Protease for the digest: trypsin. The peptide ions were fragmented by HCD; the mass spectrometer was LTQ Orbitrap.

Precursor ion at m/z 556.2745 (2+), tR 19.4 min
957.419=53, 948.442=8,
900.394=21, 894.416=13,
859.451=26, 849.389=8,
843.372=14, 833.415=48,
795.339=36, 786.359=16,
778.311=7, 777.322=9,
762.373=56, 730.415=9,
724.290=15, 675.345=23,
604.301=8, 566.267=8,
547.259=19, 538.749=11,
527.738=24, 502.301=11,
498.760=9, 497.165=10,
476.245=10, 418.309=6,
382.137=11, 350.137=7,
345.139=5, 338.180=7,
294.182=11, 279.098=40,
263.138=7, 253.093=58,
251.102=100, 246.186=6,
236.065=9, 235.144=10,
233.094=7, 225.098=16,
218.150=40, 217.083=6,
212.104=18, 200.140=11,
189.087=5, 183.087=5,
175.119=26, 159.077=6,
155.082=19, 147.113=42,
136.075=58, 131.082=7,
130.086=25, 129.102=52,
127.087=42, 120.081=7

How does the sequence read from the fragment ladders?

Precursor at m/z 556.2745 and 2+, hence neutral mass 1110.534 Da.

y series, C-terminal residue first, counted from water plus a proton (19.018):
y1 147.113: +128.095 = K
y2 218.150: +71.037 = A
y? 502.301: +284.151 = possibly Q + R
y? 730.415: +228.114 = possibly D + L/I, or E + V
y? 859.451: +129.036 = E
The gap from the last y ion to the whole peptide (MH+) is 252.09, which corresponds to possibly D + H

We read the b series from the N-terminus, starting from a proton (1.007):
b2 253.093: +252.086 = possibly D + H
b3 382.137: +129.044 = E
b4 497.165: +115.028 = D
b6 724.290: +227.125 = possibly A + R, or L/I + N, or Q + V
b7 795.339: +71.049 = A
Gap from the last b ion to MH+ - H2O: 298.19 = a gap, not read here

From b 497.165, y 502.301 and the neutral mass: 113.08 = L/I
From b 724.290, y 502.301 and the neutral mass: 114.04 = N
From b 795.339, y 218.150 and the neutral mass: 99.06 = V

The steps fix <252.086>EDLNAVAK, where a mass stands for residues that they leave open. L stands for leucine or isoleucine, which have the same mass.

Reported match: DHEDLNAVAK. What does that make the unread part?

DH accounts for the 252.086 gap (calc. 252.086).
The peptide's calculated mass is 1110.531 Da.

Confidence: near certain
Labelled peaks: 129.102 [y1-H2O+] | 130.086 [y1-NH3+] | 147.113 [y1+] | 200.140 [y2-H2O+] | 218.150 [y2+] | 225.098 [a2+] | 253.093 [b2+] | 382.137 [b3+] | 497.165 [b4+] | 498.760 [y9++] | 502.301 [y5+] | 724.290 [b6+] | 730.415 [y7+] | 777.322 [b7-H2O+] | 778.311 [b7-NH3+] | 795.339 [b7+] | 859.451 [y8+]